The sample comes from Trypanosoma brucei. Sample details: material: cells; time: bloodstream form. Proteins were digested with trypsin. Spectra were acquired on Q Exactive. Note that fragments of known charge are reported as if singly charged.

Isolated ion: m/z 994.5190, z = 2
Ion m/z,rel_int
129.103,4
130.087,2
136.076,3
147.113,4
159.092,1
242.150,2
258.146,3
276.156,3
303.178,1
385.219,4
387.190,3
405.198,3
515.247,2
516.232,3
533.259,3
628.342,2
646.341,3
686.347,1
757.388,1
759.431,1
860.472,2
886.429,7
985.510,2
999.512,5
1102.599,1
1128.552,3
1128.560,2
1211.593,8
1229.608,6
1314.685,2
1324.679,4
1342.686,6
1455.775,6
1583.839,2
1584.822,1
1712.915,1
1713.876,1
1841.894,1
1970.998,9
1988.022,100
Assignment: RLDETAAELETLLQEEK - 90%
Theoretical neutral mass: 1987.0110 Da
Error: +6.3 ppm
Intensity explained: 90%
Bond coverage: 12 of 16
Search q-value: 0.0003
Observed mass: 1987.023 Da
Marked peaks:
- y1+, 147.113
- y2+, 276.156
- y3+, 405.198
- y4+, 533.259
- y5+, 646.341
- y6+, 759.431
- y7+, 860.472
- y9+, 1102.599
- b3+, 385.219
- b6+, 686.347
- b7+, 757.388
- b8+, 886.429
- b9+, 999.512
- b10+, 1128.552
- b11+, 1229.608
- b12+, 1342.686
- b13+, 1455.775
- b14+, 1583.839
- b16+, 1841.894
- y1-H2O+, 129.103
- y1-NH3+, 130.087
- y2-H2O+, 258.146
- y3-H2O+, 387.190
- y4-H2O+, 515.247
- y4-NH3+, 516.232
- b11-H2O+, 1211.593
- b12-H2O+, 1324.679
- a12+, 1314.685
- precursor-H2O++, 985.510
- precursor+, 1988.022
- LQ internal, 242.150